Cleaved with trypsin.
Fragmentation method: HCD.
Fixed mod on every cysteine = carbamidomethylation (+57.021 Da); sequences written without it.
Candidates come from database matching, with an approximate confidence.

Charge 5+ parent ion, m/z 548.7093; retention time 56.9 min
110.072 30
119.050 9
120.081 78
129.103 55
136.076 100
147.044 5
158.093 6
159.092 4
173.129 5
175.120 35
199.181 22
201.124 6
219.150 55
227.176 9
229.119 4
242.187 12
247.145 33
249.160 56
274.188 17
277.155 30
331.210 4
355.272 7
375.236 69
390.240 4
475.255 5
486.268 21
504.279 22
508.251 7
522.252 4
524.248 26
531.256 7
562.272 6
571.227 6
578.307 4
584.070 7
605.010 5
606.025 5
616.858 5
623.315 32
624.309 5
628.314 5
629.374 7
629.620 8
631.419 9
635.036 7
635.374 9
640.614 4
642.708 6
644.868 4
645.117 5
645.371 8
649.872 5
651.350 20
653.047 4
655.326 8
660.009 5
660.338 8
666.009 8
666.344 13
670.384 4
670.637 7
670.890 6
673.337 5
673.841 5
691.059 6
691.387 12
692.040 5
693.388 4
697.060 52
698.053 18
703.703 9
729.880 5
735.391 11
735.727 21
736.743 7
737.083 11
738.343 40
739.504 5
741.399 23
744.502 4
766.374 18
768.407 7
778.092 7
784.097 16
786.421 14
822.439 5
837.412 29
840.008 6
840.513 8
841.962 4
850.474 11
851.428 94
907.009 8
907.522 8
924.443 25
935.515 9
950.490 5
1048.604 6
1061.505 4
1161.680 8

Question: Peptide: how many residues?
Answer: 23 residues.

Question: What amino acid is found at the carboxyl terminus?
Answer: That is arginine (R).

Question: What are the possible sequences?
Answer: YLIKLLLLRGYAFNHSADFETVR
Assignment confidence: almost certain
Alternative assignments: none in contention

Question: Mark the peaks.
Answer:
ion	m/z
imm. Y	136.076
imm. F	120.081
y3	375.236
a2	249.160
b18(3+)	697.060
y1	175.120
imm. H	110.072
b2	277.155
y7	837.412
y8	924.443
y19(3+)	741.399
internal-LI-CO	199.181
y4	504.279
y4-H2O	486.268
y5	651.350
y6	766.374
y2	274.188
y20(3+)	784.097
y17(3+) M+1	666.344
internal-IK	242.187
b5	631.419
y18(3+)	703.703
b16(3+) M+1	635.374
internal-LI	227.176
b14(2+) M+1	840.513
y17(3+)	666.009
internal-LIK	355.272
b16(3+)	635.036
y9(2+)	531.256
b14(2+)	840.008
internal-TV	201.124
y1-NH3	158.093
b15(3+)	606.025
y16(3+)	628.314
internal-TV-CO	173.129
y9	1061.505
b3	390.240
b6	744.502
y9-H2O(2+)	522.252

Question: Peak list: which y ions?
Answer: y1, y2, y3, y4, y5, y6, y7, y8, y9, y16, y17, y18, y19 and y20.

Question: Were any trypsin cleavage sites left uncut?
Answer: The chain stayed uncut after K4 and R9, which makes 2.

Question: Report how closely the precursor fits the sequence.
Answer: The calculated m/z equals 548.7054; accordingly, the error equals +7.0 ppm.